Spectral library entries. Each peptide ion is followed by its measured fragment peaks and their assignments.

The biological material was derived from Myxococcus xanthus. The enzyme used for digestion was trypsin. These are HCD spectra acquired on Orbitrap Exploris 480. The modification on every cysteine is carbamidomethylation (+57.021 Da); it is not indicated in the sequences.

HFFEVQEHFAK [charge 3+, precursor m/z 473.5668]
251.150=6.6
251.643=11.8 (y4++)
257.139=52.7 (a2+)
260.197=8.8
267.109=10.6 (EH internal)
267.150=22.3 (FF-CO internal)
277.120=15.8 (FE internal)
279.144=14.1
285.135=95.7 (b2+)
295.144=15.4 (FF internal)
323.170=7.5
339.201=11.0
343.208=8.0
365.217=29.7 (y3+)
367.197=9.2
371.680=10.2 (y6-NH3++)
372.180=10.6
378.142=7.9
385.207=52.1
414.188=36.8 (b3-H2O+)
429.284=6.8
429.727=7.9 (y7++)
432.202=40.1 (b3+)
439.251=9.9
457.268=31.4
467.894=10.5 (precursor-NH3+++)
468.227=13.7 (precursor-NH3+++ isotope)
502.279=32.3 (y4+)
513.738=7.0
514.242=8.9
517.311=14.5
518.307=12.9
525.209=8.1
527.741=22.0 (b8++)
533.251=9.4 (a4+)
561.245=100.0 (b4+)
567.781=9.3 (y9++)
587.278=9.1
601.276=14.8 (b9++)
609.281=7.8
613.299=10.4
620.334=6.8
621.369=6.5
631.320=39.2 (y5+)
641.315=13.0 (y10++)
645.803=9.2
646.346=13.9
653.346=7.5
660.313=33.4 (b5+)
686.340=22.3
725.337=7.6
732.409=17.3
733.419=47.8
735.415=57.1
741.372=11.0 (y6-H2O+)
742.357=29.9 (y6-NH3+)
759.379=25.9 (y6+)
760.427=20.9
834.473=10.1
846.500=13.3
858.446=23.1 (y7+)
859.439=9.0
917.425=17.5 (b7+)
987.489=13.0 (y8+)
Match probability: 0.99

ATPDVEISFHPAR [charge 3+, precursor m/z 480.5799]
254.149=4.7
270.182=2.6
312.155=21.0 (PDV internal)
314.170=3.3 (y5++)
314.208=4.6
324.178=18.9
326.182=3.3 (y3-NH3+)
339.237=6.5
343.209=68.7 (y3+)
344.146=12.8 (DVE internal)
356.146=3.2
357.687=8.9 (y6++)
365.699=4.1
367.233=9.2
374.703=14.9
381.226=3.2
395.193=3.2
414.230=16.3 (y7++)
417.214=3.7
421.258=3.8
422.239=5.1
423.219=100.0 (y11+++)
424.738=5.1
429.234=3.0 (VEIS internal)
435.296=3.0
441.197=21.5 (PDVE internal)
452.325=7.9
456.901=2.8 (y12+++)
463.222=6.6
469.746=9.4 (y8-H2O++)
471.775=6.1
478.750=16.1 (y8++)
526.281=4.5
528.288=21.2 (y9++)
550.292=5.3
554.280=6.8 (PDVEI internal)
585.800=22.1 (y10++)
615.312=3.4
620.306=4.4
620.799=2.9
621.305=4.5
623.314=3.5
627.336=17.2 (y5+)
634.323=18.7 (y11++)
641.317=4.6 (PDVEIS internal)
647.351=45.7
657.286=5.7
664.847=2.8
704.372=7.2
714.368=52.9 (y6+)
720.371=15.1 (precursor++)
745.423=2.6
748.397=61.3
758.389=2.5
770.364=2.9
771.378=4.0
788.395=2.6
827.451=27.4 (y7+)
861.486=5.3
925.443=3.7
938.483=2.5 (y8-H2O+)
956.497=24.6 (y8+)
1055.557=8.3 (y9+)
1170.587=8.0 (y10+)
Match probability: 0.99

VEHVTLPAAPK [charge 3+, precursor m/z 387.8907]
257.161=4.8
267.109=6.3
269.653=4.2
271.177=3.4
272.174=3.5
274.646=5.1 (b5-H2O++)
283.176=7.8
283.650=4.8 (b5++)
288.203=32.0
294.181=4.1
301.191=17.7
302.157=9.5
314.185=3.3
315.202=15.1 (y3+)
320.172=4.8
324.228=5.0
327.204=11.7
338.184=6.1 (a3+)
348.167=3.3 (b3-H2O+)
352.235=6.1
353.221=3.3 (LPAA internal)
359.202=9.7
359.680=10.1
366.178=23.6 (b3+)
370.247=10.1
371.169=3.9
371.228=100.0
375.198=12.7
378.695=4.7
379.704=8.2
386.243=16.8 (y4+)
391.239=4.1
401.287=3.9
403.230=11.4
449.213=8.7
465.245=14.0 (b4+)
467.227=5.2 (EHVT internal)
475.241=3.4
483.294=49.6 (y5+)
490.226=30.9
516.314=11.8
531.312=5.0
532.268=14.1
538.304=6.7
546.283=3.4
548.282=21.7 (b5-H2O+)
557.390=15.1
558.385=6.9
560.362=4.1
562.298=16.6
566.294=23.1 (b5+)
589.316=4.4
590.338=4.0
601.374=16.0
602.386=3.2
603.309=47.7
612.295=3.9
621.300=12.6
627.348=5.3
645.357=29.5
661.365=11.8 (b6-H2O+)
662.360=4.9
679.380=5.8 (b6+)
702.379=4.3
Match probability: 0.99

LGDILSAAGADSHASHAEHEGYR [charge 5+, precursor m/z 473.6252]
261.160=6.1
272.171=1.8
275.170=2.3
286.149=10.0
319.176=2.1
329.194=6.1
331.156=2.8 (y5++)
331.208=3.3
368.703=6.0
371.229=5.6 (a4+)
395.203=2.4 (y3+)
399.227=5.4 (b4+)
402.245=5.1
417.224=2.0
418.241=1.8
431.195=2.2 (y7++)
433.723=2.1
442.279=8.1
455.205=1.7
460.875=4.0 (y12+++)
464.258=1.8
464.760=2.8
465.227=10.3
468.243=2.9
499.217=2.9 (y13+++)
502.299=2.2
506.273=7.2
522.893=3.6 (y14+++)
524.242=2.4 (y4+)
541.902=19.1 (y15+++)
543.327=2.5
565.580=8.1 (y16+++)
565.913=12.5 (y16+++ isotope)
571.319=3.2
578.760=5.4 (y10++)
589.338=13.2
617.323=2.5
618.309=2.1
619.767=5.0
621.301=4.3
631.385=2.4
647.292=2.6 (y11++)
647.792=2.7 (y11++ isotope)
660.356=3.4
661.309=2.0 (y5+)
685.363=20.8
690.369=2.9
690.813=3.0 (y12++)
717.399=3.9
718.403=9.2
720.364=7.8
731.397=5.1
732.412=4.9
736.399=100.0
748.322=3.6 (y13++)
791.439=2.0
812.336=4.9 (y15++)
812.857=3.7
819.490=2.5
832.440=7.5
833.438=9.6
835.463=12.3
847.868=3.9 (y16++)
861.387=2.5 (y7+)
Match probability: 0.99

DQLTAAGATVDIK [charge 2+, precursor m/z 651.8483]
260.198=16.7 (y2+)
273.119=5.2
288.203=8.8
326.174=7.5
327.167=22.8
329.185=5.7 (a3+)
341.018=11.6
354.177=9.2
355.068=5.6
355.159=16.7
357.176=30.3 (b3+)
359.027=10.1
372.187=6.9
375.223=11.8 (y3+)
417.247=6.7
423.189=5.5
426.199=11.6
429.090=6.4
440.212=14.8 (b4-H2O+)
458.225=19.9 (b4+)
474.292=6.9 (y4+)
476.241=5.9
494.225=5.9
511.250=14.3 (b5-H2O+)
515.247=6.2
521.295=6.1 (y11-H2O++)
529.265=5.6 (b5+)
532.270=8.1
560.282=6.0
575.337=10.4 (y5+)
589.331=9.1
600.305=5.2 (b6+)
634.324=13.3
642.831=57.7 (precursor-H2O++)
645.355=5.3
646.368=10.6 (y6+)
687.330=6.5
700.359=5.6
703.397=54.9 (y7+)
732.391=24.6
759.384=9.3
774.436=66.2 (y8+)
781.412=7.1
800.422=9.5
818.414=5.5
843.437=7.9
845.472=74.4 (y9+)
847.439=9.6
860.456=16.0
861.474=13.4
863.454=5.3
868.435=8.5
925.463=12.4
928.482=7.6 (b10+)
931.484=44.8
946.516=100.0 (y10+)
959.558=5.7
960.559=10.0
1041.565=6.4
1059.609=44.7 (y11+)
1069.521=15.8
1075.530=18.9
1087.583=11.0
1156.558=8.7
Match probability: 0.99